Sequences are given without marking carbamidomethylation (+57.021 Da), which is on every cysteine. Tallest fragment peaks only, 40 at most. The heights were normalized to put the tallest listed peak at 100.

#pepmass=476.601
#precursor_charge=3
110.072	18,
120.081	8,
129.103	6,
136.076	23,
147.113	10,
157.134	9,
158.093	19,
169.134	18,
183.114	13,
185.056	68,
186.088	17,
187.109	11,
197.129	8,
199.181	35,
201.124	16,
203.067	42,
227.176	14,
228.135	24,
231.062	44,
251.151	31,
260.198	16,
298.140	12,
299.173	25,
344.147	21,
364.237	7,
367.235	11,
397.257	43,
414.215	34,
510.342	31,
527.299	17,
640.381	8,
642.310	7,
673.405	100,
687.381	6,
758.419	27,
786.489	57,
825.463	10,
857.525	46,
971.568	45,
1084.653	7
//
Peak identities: 147.113 is y1, 260.198 is y2, 397.257 is y3, 510.342 is y4, 673.405 is y5, 786.489 is y6, 857.525 is y7, 971.568 is y8, 1084.653 is y9, 231.062 is b2, 344.147 is b3, 642.310 is b6, 129.103 is y1-18, 203.067 is a2, 158.093 is int NA-28, 186.088 is int NA, 199.181 is int LL-28, 227.176 is int LL, 228.135 is int LN, 251.151 is int LH, 299.173 is int LNA, 364.237 is int LHL, 414.215 is int YLH, 527.299 is int LYLH, 110.072 is immonium H, 136.076 is immonium Y
Leading candidate: DDLLNALYLHLK (0.99)
Modified residues: none; Intensity explained: 77%; Backbone bonds with an ion: 10 of 11; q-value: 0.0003; Measured neutral mass: 1426.781 Da; Stretches of unproven order: none

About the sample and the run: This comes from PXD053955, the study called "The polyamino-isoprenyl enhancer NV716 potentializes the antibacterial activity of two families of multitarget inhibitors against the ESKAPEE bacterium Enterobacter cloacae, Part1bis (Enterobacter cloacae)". The sample was prepared from Enterobacter cloacae. Sample conditions: strain: ATCC 23355; material: cell lysate; extract: streptavidin enrichment of click-labelled proteins. Peptides were produced with trypsin as the protease. Mass spectrometer: Q Exactive Plus. These are deconvoluted peaks, so an ion of higher charge, the precursor included, can appear at its 1+ m/z.